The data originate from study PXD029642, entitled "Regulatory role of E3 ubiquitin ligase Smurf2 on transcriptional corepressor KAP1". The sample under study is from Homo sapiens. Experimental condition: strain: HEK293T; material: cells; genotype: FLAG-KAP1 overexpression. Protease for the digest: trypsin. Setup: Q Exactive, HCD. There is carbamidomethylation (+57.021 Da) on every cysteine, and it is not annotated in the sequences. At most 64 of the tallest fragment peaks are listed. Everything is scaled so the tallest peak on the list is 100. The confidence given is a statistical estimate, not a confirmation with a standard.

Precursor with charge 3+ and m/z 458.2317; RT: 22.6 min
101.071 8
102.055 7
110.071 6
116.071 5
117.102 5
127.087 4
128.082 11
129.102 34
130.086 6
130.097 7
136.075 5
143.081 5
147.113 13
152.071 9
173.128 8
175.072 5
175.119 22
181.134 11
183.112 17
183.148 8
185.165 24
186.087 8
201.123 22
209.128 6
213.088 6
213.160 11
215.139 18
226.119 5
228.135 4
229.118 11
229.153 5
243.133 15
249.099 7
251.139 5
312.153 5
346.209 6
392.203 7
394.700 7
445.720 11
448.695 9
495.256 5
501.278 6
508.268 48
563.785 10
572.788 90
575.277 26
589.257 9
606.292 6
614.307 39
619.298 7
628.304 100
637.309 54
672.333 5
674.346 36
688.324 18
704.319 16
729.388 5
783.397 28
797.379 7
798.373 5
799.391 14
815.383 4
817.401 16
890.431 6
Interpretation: VT[+27.9949]EGQQERLER
Certainty: 0.90
Alternative assignments: none found
PTMs: formylation on T2 | Share of listed intensity explained: 40% | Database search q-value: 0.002 | Protein: Transcription intermediary factor 1-beta (TRIM28, Q13263) | Residues: 320-330 | Species: Homo sapiens | Neutral mass: 1371.673 Da
Ion assignments:
628.304 → y10-H2O^2+
572.788 → y9^2+
637.309 → y10^2+
508.268 → y8^2+
201.123 → a2
175.119 → y1
229.118 → b2
563.785 → y9-H2O^2+
101.071 → immonium Q
102.055 → immonium E
209.128 → y3^2+